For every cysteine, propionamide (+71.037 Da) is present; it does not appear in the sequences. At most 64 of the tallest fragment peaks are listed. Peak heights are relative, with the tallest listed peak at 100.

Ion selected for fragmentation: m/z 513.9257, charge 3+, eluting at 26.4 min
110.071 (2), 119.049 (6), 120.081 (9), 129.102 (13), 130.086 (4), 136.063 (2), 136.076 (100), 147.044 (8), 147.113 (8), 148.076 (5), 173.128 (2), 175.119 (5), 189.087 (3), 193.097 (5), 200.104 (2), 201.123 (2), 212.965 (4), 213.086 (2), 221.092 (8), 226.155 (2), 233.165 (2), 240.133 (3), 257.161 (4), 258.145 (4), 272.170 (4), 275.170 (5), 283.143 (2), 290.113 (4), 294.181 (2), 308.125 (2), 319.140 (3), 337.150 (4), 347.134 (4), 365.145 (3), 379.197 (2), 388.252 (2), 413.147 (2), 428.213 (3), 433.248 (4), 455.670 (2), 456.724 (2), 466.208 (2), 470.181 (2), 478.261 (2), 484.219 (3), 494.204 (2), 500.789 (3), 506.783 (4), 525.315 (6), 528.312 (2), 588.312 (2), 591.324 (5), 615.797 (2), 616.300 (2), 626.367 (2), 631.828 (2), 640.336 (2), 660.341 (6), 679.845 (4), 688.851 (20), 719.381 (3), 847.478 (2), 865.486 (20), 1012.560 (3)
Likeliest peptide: YGGSYFPKDHLQK (prob. 99%)
Modifications: none
Elemental formula: C72H102N18O20
Precursor error: +2.3 ppm
Bonds covered: 11 of 12
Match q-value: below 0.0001
Precursor neutral mass: 1538.755 Da
Matched peaks:
m/z 147.113: y1
m/z 275.170: y2
m/z 388.252: y3
m/z 525.315: y4
m/z 640.336: y5
m/z 865.486: y7
m/z 433.248: y7^2+
m/z 1012.560: y8
m/z 506.783: y8^2+
m/z 588.312: y9^2+
m/z 631.828: y10^2+
m/z 660.341: y11^2+
m/z 688.851: y12^2+
m/z 221.092: b2
m/z 365.145: b4
m/z 129.102: y1-18
m/z 130.086: y1-17
m/z 257.161: y2-18
m/z 258.145: y2-17
m/z 847.478: y7-18
m/z 679.845: y12-18^2+
m/z 347.134: b4-18
m/z 193.097: a2
m/z 337.150: a4
m/z 226.155: int(PK)
m/z 290.113: int(GSY-18)
m/z 308.125: int(GSY)
m/z 591.324: int(PKDHL)
m/z 719.381: int(PKDHLQ)
m/z 110.071: immonium H
m/z 120.081: immonium F
m/z 136.076: immonium Y

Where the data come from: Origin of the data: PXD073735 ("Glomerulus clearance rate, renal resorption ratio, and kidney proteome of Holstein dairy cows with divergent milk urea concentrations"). Sample: Bos taurus. Recorded for this sample: strain: German Holstein; material: kidney cortex and medulla; medium: total mixed ration, 15% crude protein. Proteins were cut into peptides with trypsin. Instrument: Q Exactive HF.